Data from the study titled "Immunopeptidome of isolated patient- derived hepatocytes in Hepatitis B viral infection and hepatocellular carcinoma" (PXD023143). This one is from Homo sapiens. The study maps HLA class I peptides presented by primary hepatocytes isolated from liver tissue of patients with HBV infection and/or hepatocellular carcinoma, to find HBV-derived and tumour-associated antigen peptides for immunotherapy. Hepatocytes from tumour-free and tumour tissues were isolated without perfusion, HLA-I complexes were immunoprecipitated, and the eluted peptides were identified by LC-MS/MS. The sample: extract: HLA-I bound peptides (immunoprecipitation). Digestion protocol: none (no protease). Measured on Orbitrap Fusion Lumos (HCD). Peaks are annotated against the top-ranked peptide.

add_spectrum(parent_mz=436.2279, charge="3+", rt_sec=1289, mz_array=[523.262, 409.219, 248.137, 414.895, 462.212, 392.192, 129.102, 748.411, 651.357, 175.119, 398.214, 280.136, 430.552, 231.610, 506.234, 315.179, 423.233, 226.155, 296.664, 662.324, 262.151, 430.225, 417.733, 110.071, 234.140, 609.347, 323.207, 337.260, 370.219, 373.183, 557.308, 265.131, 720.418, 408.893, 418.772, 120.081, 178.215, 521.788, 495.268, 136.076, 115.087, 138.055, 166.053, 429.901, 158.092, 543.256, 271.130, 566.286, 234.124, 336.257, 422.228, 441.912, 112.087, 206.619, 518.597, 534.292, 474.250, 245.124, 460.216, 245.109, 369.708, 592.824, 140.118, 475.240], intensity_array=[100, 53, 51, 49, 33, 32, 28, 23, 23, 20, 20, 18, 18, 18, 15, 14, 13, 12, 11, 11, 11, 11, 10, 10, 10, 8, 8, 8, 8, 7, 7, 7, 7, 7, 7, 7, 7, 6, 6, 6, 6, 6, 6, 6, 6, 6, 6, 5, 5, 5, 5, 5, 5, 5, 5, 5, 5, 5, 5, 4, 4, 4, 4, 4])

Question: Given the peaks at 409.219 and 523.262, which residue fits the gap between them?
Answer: The observed gap, 114.043, agrees with the residue mass of asparagine (N), 114.043.

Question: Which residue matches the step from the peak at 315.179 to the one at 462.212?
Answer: The separation is 147.033, consistent with methionine (M) with oxidation at residue mass 147.035.

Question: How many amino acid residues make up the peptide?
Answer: 11 amino acid residues.

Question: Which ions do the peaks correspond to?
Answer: 175.119 y1 +R, 262.151 y2 +S, 409.219 y3 +F, 523.262 y4 +N, 651.357 y5 +K, 748.411 y6 +P, 423.233 y7++ +P, 315.179 b3 +GTR, 158.092 b3++, 462.212 b4 +M[+15.9949], 231.610 b4++, 280.136 b5++ +P, 245.124 y2-NH3, 392.192 y3-NH3, 506.234 y4-NH3, 566.286 y9-NH3++, 398.214 b4-CH4SO, 495.268 b5-CH4SO, 271.130 b5-H2O++, 720.418 b7-CH4SO, 414.895 precursor-CH4SO+++, 430.225 precursor-H2O+++, 430.552 precursor-NH3+++, 226.155 PK internal, 323.207 PPK internal, 112.087 immonium R-NH3, 120.081 immonium F

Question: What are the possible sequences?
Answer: GTRM[+15.9949]PPKNFSR
How sure: very strong

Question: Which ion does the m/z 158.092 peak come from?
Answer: The signal at m/z 158.092 is annotated b3++: the first 3 residues (GTR), charge 2+.